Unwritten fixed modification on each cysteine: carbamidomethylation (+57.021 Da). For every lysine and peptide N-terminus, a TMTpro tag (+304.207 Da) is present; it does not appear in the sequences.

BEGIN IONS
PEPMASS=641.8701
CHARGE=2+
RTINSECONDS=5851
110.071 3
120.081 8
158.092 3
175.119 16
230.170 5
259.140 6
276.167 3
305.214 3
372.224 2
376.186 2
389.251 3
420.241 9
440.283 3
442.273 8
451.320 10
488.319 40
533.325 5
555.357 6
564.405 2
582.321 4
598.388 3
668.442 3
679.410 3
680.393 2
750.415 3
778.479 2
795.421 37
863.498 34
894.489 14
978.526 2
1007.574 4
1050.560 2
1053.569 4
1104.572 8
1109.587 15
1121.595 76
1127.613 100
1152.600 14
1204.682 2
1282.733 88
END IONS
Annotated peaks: 175.119 (y1) | 276.167 (y2) | 389.251 (y3) | 488.319 (y4) | 750.415 (y6) | 863.498 (y7) | 420.241 (b1) | 533.325 (b2) | 680.393 (b3) | 795.421 (b4) | 894.489 (b5) | 1007.574 (b6) | 158.092 (y1-NH3) | 259.140 (y2-NH3) | 372.224 (y3-NH3) | 1282.733 (prec) | 376.186 (internal-IFD) | 120.081 (imm. F) | 305.214 (whole tag)
Ranking:
  DIFDVLTR 0.99
Mods: only the fixed ones | Molecular formula: C52[13C]7H96N12[15N]2O17 | Monoisotopic mass: 1281.7253 Da | Precursor mass error: +0.2 ppm | Bond coverage: 7 of 7 | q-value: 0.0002 | Protein's organism: Rattus norvegicus | Precursor neutral mass: 1281.726 Da | Residues the ladder does not order: none

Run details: The sample was obtained from Rattus norvegicus. The sample: material: hippocampus; time: young adult (8 weeks old at start); tmt mix: ethanol gavage and water gavage rats; fraction: 8. The proteins had been digested by trypsin. MS instrument: Q Exactive HF.